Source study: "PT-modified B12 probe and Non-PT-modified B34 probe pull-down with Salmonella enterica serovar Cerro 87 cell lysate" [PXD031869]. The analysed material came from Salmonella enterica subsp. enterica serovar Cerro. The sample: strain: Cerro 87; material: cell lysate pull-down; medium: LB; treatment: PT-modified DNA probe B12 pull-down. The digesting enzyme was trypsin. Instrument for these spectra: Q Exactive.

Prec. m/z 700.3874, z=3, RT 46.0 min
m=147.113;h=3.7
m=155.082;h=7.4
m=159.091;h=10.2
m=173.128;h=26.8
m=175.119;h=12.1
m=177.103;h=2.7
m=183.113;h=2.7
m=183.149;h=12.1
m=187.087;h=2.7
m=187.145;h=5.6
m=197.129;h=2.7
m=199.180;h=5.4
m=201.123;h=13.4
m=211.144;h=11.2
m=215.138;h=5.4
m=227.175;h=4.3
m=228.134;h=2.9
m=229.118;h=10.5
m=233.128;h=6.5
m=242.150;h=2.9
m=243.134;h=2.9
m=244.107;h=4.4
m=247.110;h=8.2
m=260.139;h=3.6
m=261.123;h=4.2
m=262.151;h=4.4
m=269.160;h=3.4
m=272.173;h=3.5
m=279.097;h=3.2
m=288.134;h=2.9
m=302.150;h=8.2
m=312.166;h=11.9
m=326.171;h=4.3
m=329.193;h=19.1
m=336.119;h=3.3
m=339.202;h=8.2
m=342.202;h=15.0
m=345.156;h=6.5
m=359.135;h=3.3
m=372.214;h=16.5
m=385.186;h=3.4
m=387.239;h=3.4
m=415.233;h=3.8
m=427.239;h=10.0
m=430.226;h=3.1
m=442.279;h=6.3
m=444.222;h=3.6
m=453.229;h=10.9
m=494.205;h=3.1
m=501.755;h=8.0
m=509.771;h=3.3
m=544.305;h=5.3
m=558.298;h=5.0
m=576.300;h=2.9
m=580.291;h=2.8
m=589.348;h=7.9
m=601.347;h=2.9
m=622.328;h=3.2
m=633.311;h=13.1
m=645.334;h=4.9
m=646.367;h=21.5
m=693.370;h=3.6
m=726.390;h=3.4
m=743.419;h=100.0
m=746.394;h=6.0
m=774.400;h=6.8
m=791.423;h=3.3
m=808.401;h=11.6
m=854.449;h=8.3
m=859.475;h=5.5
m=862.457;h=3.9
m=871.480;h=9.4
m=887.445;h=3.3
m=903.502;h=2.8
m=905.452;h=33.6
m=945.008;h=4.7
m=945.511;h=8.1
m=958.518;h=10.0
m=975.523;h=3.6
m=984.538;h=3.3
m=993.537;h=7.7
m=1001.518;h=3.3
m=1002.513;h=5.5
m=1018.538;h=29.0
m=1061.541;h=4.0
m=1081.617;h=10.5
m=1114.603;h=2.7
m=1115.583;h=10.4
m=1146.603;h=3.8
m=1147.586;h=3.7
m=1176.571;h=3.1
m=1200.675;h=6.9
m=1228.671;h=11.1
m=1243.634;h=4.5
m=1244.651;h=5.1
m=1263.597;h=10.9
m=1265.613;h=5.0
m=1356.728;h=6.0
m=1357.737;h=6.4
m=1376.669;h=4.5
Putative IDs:
- IPYYRPLDPLQPGFLPGR, probability 99%
Modifications: none
Bonds covered: 13 of 17
Neutral mass: 2098.140 Da
Residues whose order the peaks leave open: Y3-R5, P6-L7, P16-G17
Peak identities: 155.082: PG internal, 175.119: y1, 183.149: a2, 201.123: LD-CO internal, 211.144: b2, 229.118: LD internal, 233.128: PY-CO internal, 242.150: LQ internal, 261.123: PY internal, 302.150: PGF internal, 312.166: y3-NH3, 326.171: PLD internal, 329.193: y3, 339.202: PLQ internal, 372.214: y7(2+), 415.233: PGFL internal, 442.279: y4, 509.771: b8(2+), 558.298: b9(2+), 580.291: PYYR internal, 589.348: y5, 646.367: y6, 693.370: b5, 726.390: y7-NH3, 743.419: y7, 854.449: y8-NH3, 871.480: y8, 903.502: b7, 945.008: y16(2+), 945.511: y16(2+) isotope, 984.538: y17-H2O(2+), 993.537: y17(2+), 1001.518: b8-NH3, 1018.538: b8, 1081.617: y10, 1115.583: b9, 1200.675: a10, 1228.671: b10, 1356.728: b11, 1357.737: b11 isotope